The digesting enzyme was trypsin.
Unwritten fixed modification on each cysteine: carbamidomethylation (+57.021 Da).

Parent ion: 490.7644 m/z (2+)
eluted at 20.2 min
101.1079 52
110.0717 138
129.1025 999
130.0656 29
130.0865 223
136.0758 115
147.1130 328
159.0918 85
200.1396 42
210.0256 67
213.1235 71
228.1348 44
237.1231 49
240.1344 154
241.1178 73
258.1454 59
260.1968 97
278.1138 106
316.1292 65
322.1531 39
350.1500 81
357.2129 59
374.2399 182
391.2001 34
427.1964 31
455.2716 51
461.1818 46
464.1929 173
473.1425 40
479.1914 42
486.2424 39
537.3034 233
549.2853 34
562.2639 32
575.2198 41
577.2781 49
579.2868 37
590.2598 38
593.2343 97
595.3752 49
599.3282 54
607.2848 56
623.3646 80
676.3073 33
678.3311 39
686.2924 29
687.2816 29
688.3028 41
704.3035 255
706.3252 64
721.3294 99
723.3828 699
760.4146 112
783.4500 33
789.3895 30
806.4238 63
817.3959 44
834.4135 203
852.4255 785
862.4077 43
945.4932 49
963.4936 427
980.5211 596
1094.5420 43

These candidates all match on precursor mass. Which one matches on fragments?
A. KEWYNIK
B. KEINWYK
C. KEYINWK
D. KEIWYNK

The answer is A.

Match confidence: high, 99%
Explained peaks: a1 (101.11); y1-H2O (129.10); y1-NH3 (130.09); immonium Y (136.08); y1 (147.11); immonium W (159.09); int(NI-CO) (200.14); int(NI) (228.13); b2-H2O (240.13); b2-NH3 (241.12); b2 (258.15); y2 (260.20); int(YN) (278.11); int(EW) (316.13); int(WY-CO) (322.15); int(WY) (350.15); y3-NH3 (357.21); y3 (374.24); int(YNI) (391.20); b3-NH3 (427.20); int(EWY-H2O) (461.18); int(WYN) (464.19); int(EWY) (479.19); y4 (537.30); int(WYNI) (577.28); b4-NH3 (590.26); int(EWYN) (593.23); b4 (607.28); b5-NH3 (704.30); b5 (721.33); y5 (723.38); a6 (806.42); b6-NH3 (817.40); b6 (834.41); y6 (852.43); precursor (980.52)